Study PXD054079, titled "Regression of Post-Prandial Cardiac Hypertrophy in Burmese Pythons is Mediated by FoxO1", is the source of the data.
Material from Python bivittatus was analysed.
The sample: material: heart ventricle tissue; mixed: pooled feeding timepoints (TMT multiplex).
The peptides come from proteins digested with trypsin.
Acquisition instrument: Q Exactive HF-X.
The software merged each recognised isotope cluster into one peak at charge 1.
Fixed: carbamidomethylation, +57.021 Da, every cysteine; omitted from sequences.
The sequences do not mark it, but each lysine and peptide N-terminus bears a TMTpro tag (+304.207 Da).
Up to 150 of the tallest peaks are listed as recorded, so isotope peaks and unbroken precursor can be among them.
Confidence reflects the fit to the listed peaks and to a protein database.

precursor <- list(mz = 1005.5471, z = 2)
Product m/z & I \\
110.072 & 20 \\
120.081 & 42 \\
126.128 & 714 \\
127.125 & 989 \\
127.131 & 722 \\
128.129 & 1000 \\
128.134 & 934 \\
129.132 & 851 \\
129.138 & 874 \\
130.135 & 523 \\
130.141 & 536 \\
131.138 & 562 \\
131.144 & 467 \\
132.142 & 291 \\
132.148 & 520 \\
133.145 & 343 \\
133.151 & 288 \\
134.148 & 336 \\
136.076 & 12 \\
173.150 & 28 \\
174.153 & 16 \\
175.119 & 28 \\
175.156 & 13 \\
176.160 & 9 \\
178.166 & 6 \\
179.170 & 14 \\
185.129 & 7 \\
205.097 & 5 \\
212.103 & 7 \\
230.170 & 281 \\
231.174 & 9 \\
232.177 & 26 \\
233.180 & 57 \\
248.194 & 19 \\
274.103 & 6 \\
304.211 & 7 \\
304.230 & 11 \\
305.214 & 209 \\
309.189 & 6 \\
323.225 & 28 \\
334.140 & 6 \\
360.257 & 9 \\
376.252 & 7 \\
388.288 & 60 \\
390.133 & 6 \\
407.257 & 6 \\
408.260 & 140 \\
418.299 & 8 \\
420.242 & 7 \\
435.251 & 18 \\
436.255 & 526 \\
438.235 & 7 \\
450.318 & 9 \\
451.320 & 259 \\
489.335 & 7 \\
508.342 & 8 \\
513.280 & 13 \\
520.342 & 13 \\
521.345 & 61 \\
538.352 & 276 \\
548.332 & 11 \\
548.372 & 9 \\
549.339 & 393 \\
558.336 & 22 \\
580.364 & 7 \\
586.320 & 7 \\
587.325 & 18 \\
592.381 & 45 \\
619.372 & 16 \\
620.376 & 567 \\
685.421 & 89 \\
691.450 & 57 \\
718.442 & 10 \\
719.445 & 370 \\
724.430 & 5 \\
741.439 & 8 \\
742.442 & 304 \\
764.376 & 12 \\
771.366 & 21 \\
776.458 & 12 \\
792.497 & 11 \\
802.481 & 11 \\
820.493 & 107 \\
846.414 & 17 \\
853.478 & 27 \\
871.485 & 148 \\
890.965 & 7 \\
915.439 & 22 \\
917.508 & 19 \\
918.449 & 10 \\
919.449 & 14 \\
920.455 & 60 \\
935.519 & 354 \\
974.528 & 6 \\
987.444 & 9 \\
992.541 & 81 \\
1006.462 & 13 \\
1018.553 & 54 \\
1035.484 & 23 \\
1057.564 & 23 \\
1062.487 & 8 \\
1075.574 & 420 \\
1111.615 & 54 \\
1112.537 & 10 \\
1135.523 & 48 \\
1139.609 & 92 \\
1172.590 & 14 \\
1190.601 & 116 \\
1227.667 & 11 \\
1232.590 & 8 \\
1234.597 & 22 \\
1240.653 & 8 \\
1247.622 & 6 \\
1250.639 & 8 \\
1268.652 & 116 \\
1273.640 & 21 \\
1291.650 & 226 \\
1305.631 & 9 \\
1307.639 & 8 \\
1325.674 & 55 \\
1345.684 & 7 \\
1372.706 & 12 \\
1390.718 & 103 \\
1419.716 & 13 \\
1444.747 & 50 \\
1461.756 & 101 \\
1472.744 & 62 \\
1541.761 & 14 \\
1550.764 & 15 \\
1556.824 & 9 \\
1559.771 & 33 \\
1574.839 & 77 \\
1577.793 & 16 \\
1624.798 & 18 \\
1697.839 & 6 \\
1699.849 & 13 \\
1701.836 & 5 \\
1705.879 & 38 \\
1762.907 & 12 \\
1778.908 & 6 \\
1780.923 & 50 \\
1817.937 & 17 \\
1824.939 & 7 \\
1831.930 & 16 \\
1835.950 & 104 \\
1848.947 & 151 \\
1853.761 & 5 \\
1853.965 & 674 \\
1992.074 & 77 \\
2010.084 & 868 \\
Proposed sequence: MLAVTDGFEGFSK
How sure: firm
Other contenders: none close
PTMs: only the fixed ones | Theoretical neutral mass: 2009.0789 Da | Bond coverage: 12 of 12 | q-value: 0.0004 | From protein: ATP-dependent 6-phosphofructokinase (PFKP, A0A9F2PLJ8) | Protein positions: 433-445 | Protein's organism: Python bivittatus
Fragment assignments:
mz,ion
120.081,Imm-F
126.128,reporter ion
127.125,reporter ion
127.131,reporter ion
128.129,reporter ion
128.134,reporter ion
129.132,reporter ion
129.138,reporter ion
130.135,reporter ion
130.141,reporter ion
131.138,reporter ion
131.144,reporter ion
132.142,reporter ion
132.148,reporter ion
133.145,reporter ion
133.151,reporter ion
134.148,reporter ion
185.129,internal LA
205.097,internal GF
274.103,internal TDG
305.214,intact tag
334.140,internal GFE
408.260,a1
436.255,b1
451.320,y1
520.342,y2-H2O
521.345,a2
538.352,y2
549.339,b2
592.381,a3
620.376,b3
685.421,y3
691.450,a4
719.445,b4
724.430,y4-H2O
742.442,y4
792.497,a5
802.481,b5-H2O
820.493,b5
853.478,y5-H2O
871.485,y5
917.508,b6-H2O
935.519,b6
974.528,b7-H2O
992.541,b7
1018.553,y6
1057.564,y7-H2O
1075.574,y7
1111.615,a8
1139.609,b8
1172.590,y8-H2O
1190.601,y8
1240.653,a9
1250.639,b9-H2O
1268.652,b9
1273.640,y9-H2O
1291.650,y9
1325.674,b10
1372.706,y10-H2O
1390.718,y10
1444.747,a11
1461.756,y11
1472.744,b11
1541.761,b12-H2O
1556.824,y12-H2O
1559.771,b12
1574.839,y12
2010.084,parent